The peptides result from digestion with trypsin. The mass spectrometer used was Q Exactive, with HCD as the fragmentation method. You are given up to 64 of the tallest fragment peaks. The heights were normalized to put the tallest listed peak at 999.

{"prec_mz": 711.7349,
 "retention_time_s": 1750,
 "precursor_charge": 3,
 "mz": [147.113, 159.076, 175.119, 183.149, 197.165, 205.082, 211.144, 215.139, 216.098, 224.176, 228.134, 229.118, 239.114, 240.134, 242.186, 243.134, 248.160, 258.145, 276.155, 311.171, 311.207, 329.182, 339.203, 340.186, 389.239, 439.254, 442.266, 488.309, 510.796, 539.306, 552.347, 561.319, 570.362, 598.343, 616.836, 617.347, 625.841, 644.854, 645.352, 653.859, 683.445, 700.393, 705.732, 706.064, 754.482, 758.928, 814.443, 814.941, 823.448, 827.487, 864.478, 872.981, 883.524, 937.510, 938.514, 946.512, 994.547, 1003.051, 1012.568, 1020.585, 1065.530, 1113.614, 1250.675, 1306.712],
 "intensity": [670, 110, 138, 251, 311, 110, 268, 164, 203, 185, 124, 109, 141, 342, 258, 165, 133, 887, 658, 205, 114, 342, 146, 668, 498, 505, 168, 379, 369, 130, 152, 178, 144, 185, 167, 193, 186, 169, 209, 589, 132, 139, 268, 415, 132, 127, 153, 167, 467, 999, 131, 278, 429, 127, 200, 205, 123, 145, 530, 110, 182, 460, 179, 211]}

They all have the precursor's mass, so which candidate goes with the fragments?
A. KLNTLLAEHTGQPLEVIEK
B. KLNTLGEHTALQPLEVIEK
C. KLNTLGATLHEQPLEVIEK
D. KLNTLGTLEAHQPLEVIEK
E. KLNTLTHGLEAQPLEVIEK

It's A: KLNTLLAEHTGQPLEVIEK.

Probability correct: 99%
Peaks accounted for: y1 = 147.113, y2 = 276.155, y3 = 389.239, y4 = 488.309, y5 = 617.347, y7 = 827.487, y9 = 1012.568, y10 = 1113.614, y11 = 1250.675, y11(2+) = 625.841, y17(2+) = 946.512, y18(2+) = 1003.051, b2 = 242.186, b5 = 570.362, b6 = 683.445, b7 = 754.482, b8 = 883.524, b8(2+) = 442.266, b9 = 1020.585, b9(2+) = 510.796, b10(2+) = 561.319, b12 = 1306.712, b12(2+) = 653.859, b14(2+) = 758.928, b15(2+) = 823.448, b16(2+) = 872.981, y2-H2O = 258.145, y8-NH3 = 938.514, y9-H2O = 994.547, y11-H2O(2+) = 616.836, y17-H2O(2+) = 937.510, b2-H2O = 224.176, b3-NH3 = 339.203, b5-H2O = 552.347, b12-H2O(2+) = 644.854, b12-NH3(2+) = 645.352, b15-H2O(2+) = 814.443, b15-NH3(2+) = 814.941, precursor-H2O(3+) = 705.732, precursor-NH3(3+) = 706.064, internal TG = 159.076, internal PL-CO = 183.149, internal PL = 211.144, internal TL = 215.139, internal NT = 216.098, internal LN = 228.134, internal EV = 229.118, internal HT = 239.114, internal LE = 243.134, internal LNT-H2O = 311.171, internal LNT = 329.182, internal PLE = 340.186, internal PLEV = 439.254